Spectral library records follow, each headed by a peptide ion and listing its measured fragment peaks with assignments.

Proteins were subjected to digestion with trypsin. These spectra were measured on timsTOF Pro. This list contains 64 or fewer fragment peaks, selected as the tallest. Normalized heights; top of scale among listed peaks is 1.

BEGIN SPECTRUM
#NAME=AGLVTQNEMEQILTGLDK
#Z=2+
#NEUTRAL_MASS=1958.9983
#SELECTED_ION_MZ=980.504
#m/z,int,annotation
262.135,0.034,y2
327.134,0.057,
331.125,0.043,
377.125,0.030,
396.257,0.046,
414.267,0.029,
432.244,0.102,y4
442.155,0.036,
442.262,0.055,b5
448.178,0.030,
459.295,0.053,
512.247,0.032,
514.086,0.029,
533.292,0.204,y5
542.201,0.042,
570.329,0.068,b6
578.206,0.030,
582.291,0.067,
588.203,0.036,
605.219,0.036,
623.228,0.134,
642.677,0.036,
646.375,0.092,y6
670.338,0.042,
684.278,0.030,
708.316,0.080,
717.381,0.148,
718.294,0.048,
736.313,0.119,
758.362,0.036,
759.456,0.079,y7
765.312,0.035,
784.255,0.037,
804.392,0.052,
813.421,0.043,b8
814.768,0.036,
817.373,0.035,
819.387,0.031,
835.382,0.179,
836.117,0.041,
848.417,0.272,
860.440,0.032,
887.520,0.042,y8
915.455,0.032,
944.991,0.035,y17^2
947.184,0.036,
958.508,0.046,
959.043,0.029,
961.496,0.180,
970.985,0.086,
972.489,0.043,
998.440,0.071,
1111.527,0.070,
1124.558,0.306,
1125.620,0.042,
1147.592,0.074,y10
1223.636,0.087,
1314.636,0.045,b12
1336.703,0.041,
1413.146,0.036,
1428.892,0.036,
1619.800,0.173,y14
1959.991,1.000,precursor
1960.929,0.172,
END SPECTRUM
Probability correct: 99%

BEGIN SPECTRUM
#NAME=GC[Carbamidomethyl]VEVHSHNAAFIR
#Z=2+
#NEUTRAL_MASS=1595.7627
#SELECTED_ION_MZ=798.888
#m/z,int,annotation
254.157,0.011,
317.128,0.014,b3
446.171,0.021,b4
506.303,0.016,y4
517.769,0.019,y9-18^2
545.237,0.040,b5
567.302,0.018,y10-18^2
577.349,0.013,y5
582.261,0.014,
582.756,0.018,
632.316,0.017,y11-17^2
640.830,0.038,y11^2
641.606,0.015,
654.299,0.066,a6
674.366,0.011,y6-17
681.859,0.020,y12-17^2
682.296,0.031,b6
682.329,0.011,
690.359,0.055,y12^2
691.384,0.037,y6
693.391,0.010,
753.384,0.016,
769.323,0.030,b7
781.874,0.013,
789.883,0.025,precursor-18^2
828.444,0.072,y7
906.379,0.010,b8
907.384,0.014,
915.482,0.131,y8
1052.536,0.239,y9
1091.476,0.010,b10
1134.585,0.013,y10-17
1151.598,0.121,y10
1151.639,0.038,
1161.497,0.025,
1258.845,0.010,
1579.769,0.101,
1596.764,1.000,precursor
1597.859,0.021,
END SPECTRUM
Probability correct: 99%

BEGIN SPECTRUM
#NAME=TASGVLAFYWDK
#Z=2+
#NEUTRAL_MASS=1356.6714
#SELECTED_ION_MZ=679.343
#m/z,int,annotation
244.124,0.039,
260.122,0.026,b3
262.137,0.078,y2
281.123,0.025,
287.172,0.032,
299.134,0.080,b4-18
311.172,0.026,
312.597,0.030,
327.168,0.045,
332.195,0.032,LAF internal
357.214,0.026,SGVL internal
357.223,0.030,
371.191,0.041,
382.174,0.039,AFY internal
382.189,0.028,
388.217,0.170,a5
398.200,0.032,b5-18
399.209,0.051,
410.240,0.037,
416.213,0.211,b5
428.245,0.047,
430.208,0.029,y3-18
442.122,0.025,
448.218,0.159,y3
449.238,0.043,
451.226,0.032,
465.173,0.040,YWD internal
467.262,0.028,
493.275,0.043,
497.217,0.053,FYW internal
499.241,0.028,
501.303,0.092,
512.230,0.030,
521.272,0.025,y8^2
547.320,0.026,
557.307,0.030,
568.256,0.032,AFYW internal
575.319,0.033,
583.328,0.031,
584.791,0.036,y10-17^2
606.816,0.026,
611.283,0.301,y4
611.298,0.031,
613.238,0.074,
613.283,0.027,
625.252,0.026,
631.329,0.032,
634.242,0.030,
648.344,0.079,
651.276,0.025,
670.310,0.028,
738.383,0.106,
758.349,0.505,y5
759.374,0.055,
796.364,0.033,
829.384,0.752,y6
854.402,0.026,
942.470,1.000,y7
945.485,0.051,
1041.539,0.165,y8
1098.563,0.290,y9
1185.591,0.456,y10
1358.479,0.092,
1358.691,0.169,
END SPECTRUM
Probability correct: 99%

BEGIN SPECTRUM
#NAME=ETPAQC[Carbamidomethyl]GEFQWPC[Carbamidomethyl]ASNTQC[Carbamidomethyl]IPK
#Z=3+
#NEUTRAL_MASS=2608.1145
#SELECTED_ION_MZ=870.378
#m/z,int,annotation
244.163,0.029,y2
297.153,0.016,PAQ internal
329.129,0.011,PC[Carbamidomethyl]A internal
509.236,0.023,b5-18
517.284,0.013,y4
527.245,0.023,b5
527.265,0.011,
622.228,0.013,
623.228,0.015,
629.288,0.019,y11-18^2
629.781,0.022,y11-17^2
643.249,0.045,PAQC[Carbamidomethyl]GE internal
645.249,0.016,
645.335,0.021,y5
648.277,0.018,
653.284,0.017,
669.268,0.018,b6-18
671.277,0.019,
687.275,0.042,b6
744.299,0.022,b7
746.384,0.039,y6
750.288,0.018,
772.301,0.010,
780.315,0.012,
786.354,0.011,y13-18^2
789.338,0.011,
790.310,0.027,
808.311,0.031,
828.335,0.017,
843.387,0.014,
855.326,0.019,b8-18
860.425,0.037,y7
873.339,0.103,b8
891.357,0.011,
918.375,0.047,
919.336,0.042,
947.460,0.068,y8
1002.400,0.024,b9-18
1018.493,0.060,y9
1019.411,0.046,
1020.412,0.061,b9
1032.425,0.048,
1037.435,0.033,
1104.452,0.089,
1104.473,0.021,
1130.449,0.026,b10-18
1148.465,0.230,b10
1178.527,0.037,y10
1190.523,0.019,
1275.579,1.000,y11
1316.529,0.042,b11-18
1334.547,0.088,b11
1444.632,0.034,y12-17
1461.655,0.012,
1461.659,0.190,y12
1946.789,0.013,b17-18
2038.811,0.025,
2082.872,0.042,y17
2211.928,0.010,
2233.855,0.013,
2238.913,0.012,
2361.998,0.054,y20-17
END SPECTRUM
Probability correct: 99%